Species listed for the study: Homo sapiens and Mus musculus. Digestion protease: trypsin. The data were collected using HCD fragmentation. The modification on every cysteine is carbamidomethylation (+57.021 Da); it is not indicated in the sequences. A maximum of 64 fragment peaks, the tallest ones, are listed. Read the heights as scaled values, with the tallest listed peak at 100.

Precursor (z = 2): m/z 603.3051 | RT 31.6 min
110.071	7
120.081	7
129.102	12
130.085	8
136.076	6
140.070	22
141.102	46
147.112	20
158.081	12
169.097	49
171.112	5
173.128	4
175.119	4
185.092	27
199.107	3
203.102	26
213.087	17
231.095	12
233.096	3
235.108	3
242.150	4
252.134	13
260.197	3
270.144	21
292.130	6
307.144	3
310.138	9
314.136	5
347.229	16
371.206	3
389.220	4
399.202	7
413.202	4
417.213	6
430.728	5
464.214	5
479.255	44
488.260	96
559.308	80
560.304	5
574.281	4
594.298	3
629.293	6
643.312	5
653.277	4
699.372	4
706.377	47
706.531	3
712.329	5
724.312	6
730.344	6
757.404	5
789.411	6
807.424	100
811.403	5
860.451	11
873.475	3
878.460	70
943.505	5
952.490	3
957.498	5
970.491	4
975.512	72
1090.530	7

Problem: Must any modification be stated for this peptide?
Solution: None.

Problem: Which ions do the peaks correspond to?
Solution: 147.112 is y1, 347.229 is y3, 559.308 is y5, 706.377 is y6, 807.424 is y7, 878.460 is y8, 975.512 is y9, 488.260 is y9 2+, 231.095 is b2, 129.102 is y1-H2O, 130.085 is y1-NH3, 789.411 is y7-H2O, 860.451 is y8-H2O, 430.728 is y8-H2O 2+, 957.498 is y9-H2O, 479.255 is y9-H2O 2+, 213.087 is b2-H2O, 310.138 is b3-H2O, 629.293 is b6-H2O, 203.102 is a2, 594.298 is precursor-H2O 2+, 141.102 is internal PA-CO, 169.097 is internal PA, 171.112 is internal TP-CO, 199.107 is internal TP, 252.134 is internal TPA-H2O, 270.144 is internal TPA, 314.136 is internal PDT, 413.202 is internal PDTV, 417.213 is internal PATF, 120.081 is imm F

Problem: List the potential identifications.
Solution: ETPATFPDTVK 99%